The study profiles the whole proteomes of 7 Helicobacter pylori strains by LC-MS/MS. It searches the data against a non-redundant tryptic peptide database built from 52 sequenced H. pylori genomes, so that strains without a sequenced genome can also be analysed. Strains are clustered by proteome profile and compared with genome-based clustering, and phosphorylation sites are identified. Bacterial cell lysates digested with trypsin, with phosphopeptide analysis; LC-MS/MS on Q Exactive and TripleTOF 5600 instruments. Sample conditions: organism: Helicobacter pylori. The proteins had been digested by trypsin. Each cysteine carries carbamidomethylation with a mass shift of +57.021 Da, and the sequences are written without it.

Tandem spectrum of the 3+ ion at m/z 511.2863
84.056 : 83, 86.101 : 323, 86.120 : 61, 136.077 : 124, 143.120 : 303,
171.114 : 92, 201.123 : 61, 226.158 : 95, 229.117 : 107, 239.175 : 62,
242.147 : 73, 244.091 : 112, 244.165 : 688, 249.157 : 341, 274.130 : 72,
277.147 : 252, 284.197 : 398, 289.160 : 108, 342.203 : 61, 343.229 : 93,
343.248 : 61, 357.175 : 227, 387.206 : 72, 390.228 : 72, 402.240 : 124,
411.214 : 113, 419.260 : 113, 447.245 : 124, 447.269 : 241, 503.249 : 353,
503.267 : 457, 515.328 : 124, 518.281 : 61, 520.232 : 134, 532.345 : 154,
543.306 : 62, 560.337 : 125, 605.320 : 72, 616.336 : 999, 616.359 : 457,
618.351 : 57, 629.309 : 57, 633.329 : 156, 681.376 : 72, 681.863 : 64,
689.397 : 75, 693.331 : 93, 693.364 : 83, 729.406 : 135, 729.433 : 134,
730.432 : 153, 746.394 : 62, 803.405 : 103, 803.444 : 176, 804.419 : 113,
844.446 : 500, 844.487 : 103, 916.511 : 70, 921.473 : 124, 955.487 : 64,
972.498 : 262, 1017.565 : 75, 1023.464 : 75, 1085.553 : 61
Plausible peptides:
* GLLYLQDILCVPK | 99%
Formula: C71H118N16O19S
Share of listed intensity explained: 45%
Backbone bonds with an ion: 10 of 12
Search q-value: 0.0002
Observed mass: 1530.837 Da
Order taken from the database: G1-L2, P12-K13
What each peak is: 244.165 is y2 +PK; 343.229 is y3 +V; 503.267 is y4 +C; 616.359 is y5 +L; 729.433 is y6 +I; 844.446 is y7 +D; 543.306 is y9^2 +LQ; 681.376 is y11^2 +LY; 171.114 is b2 +GL; 284.197 is b3 +L; 447.269 is b4 +Y; 560.337 is b5 +L; 803.444 is b7 +QD; 916.511 is b8 +I; 955.487 is y8-NH3; 729.406 is y12-NH3^2; 143.120 is a2; 532.345 is a5; 342.203 is DIL internal; 357.175 is LQD internal; 387.206 is ILC internal; 136.077 is imm. Y